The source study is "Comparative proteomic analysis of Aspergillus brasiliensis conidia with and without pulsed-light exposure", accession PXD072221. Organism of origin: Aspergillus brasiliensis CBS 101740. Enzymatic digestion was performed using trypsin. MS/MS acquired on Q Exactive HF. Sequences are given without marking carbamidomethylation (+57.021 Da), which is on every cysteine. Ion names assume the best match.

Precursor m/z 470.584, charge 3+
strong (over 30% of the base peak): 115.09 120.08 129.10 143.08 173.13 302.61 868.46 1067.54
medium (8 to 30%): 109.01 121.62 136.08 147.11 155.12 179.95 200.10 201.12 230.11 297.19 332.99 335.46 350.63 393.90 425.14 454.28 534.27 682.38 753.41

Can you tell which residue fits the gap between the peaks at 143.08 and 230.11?
Taking the difference yields 87.03, in agreement with serine (S), residue mass 87.03.

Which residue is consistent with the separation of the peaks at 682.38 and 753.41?
It works out to 71.03, which fits alanine (A) (residue mass 71.04).

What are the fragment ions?
a2	115.09
y1-H2O	129.10
b2	143.08
y1	147.11
b3	230.11
y4	454.28
y10++	534.27
y6	682.38
y7	753.41
y8	868.46
y10	1067.54

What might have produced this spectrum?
{"AASIAQDALDHGLK": "99%"}